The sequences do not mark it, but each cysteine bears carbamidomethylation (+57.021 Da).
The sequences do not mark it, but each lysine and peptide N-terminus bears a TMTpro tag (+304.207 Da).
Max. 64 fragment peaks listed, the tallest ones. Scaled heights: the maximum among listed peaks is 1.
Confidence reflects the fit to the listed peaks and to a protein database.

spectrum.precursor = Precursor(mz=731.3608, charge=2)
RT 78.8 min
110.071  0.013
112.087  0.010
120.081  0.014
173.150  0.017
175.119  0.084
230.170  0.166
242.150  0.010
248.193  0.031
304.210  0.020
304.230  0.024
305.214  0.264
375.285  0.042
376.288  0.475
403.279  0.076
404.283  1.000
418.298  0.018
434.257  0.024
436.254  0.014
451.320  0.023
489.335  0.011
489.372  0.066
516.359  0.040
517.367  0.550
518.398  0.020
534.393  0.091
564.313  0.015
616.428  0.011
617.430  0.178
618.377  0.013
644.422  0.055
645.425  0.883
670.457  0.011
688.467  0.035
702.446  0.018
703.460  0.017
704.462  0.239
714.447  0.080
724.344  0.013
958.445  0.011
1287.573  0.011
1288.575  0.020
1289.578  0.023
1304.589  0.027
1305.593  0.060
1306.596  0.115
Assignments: 112.087 imm R-NH3; 120.081 imm F; 175.119 y1; 305.214 whole tag; 436.254 b1; 564.313 b2; 724.344 b3; 958.445 b5
Assignment: MQCFSVTER
Chance of being right: 0.90
Formula: C55[13C]7H101N15[15N]2O19S2
Theoretical neutral mass: 1460.7077 Da
Matched intensity: 9%
Bond coverage: 5 of 8
Protein match: Growth arrest-specific protein 6 (GAS6, Q14393)
Location: 468-476

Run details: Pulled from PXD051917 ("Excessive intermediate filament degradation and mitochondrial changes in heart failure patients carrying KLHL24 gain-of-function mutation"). organism=Homo sapiens. Proteins were subjected to digestion with trypsin. How were the spectra acquired? On Orbitrap Exploris 480, using HCD.